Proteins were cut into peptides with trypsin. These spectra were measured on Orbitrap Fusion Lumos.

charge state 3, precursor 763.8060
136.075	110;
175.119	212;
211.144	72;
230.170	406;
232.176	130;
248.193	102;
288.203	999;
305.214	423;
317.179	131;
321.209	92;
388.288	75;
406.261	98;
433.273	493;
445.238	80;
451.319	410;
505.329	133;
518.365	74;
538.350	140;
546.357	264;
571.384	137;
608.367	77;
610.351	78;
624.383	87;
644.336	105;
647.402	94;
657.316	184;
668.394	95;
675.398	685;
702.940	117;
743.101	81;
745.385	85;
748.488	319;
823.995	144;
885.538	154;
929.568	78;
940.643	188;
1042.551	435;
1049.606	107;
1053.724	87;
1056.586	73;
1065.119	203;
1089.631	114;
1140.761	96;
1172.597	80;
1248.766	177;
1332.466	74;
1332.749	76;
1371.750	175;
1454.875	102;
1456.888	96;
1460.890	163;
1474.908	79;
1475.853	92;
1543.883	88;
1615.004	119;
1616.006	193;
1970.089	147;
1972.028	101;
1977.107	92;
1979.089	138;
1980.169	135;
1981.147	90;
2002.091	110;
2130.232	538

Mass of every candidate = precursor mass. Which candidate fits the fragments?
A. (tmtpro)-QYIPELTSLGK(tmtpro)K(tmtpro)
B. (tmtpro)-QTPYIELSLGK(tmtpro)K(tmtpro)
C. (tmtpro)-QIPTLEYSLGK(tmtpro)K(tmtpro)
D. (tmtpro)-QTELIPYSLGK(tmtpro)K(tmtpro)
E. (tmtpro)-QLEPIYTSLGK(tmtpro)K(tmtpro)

Candidate E.

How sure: 99%
Annotation: 136.075 = imm(Y), 305.214 = cleaved tag, 433.273 = b1, 451.319 = y1, 518.365 = a2, 546.357 = b2, 647.402 = a3, 675.398 = b3, 702.940 = y7++, 885.538 = b5, 940.643 = y3, 1053.724 = y4, 1140.761 = y5, 1332.749 = b9-NH3, 1615.004 = y9, 1616.006 = y9 isotope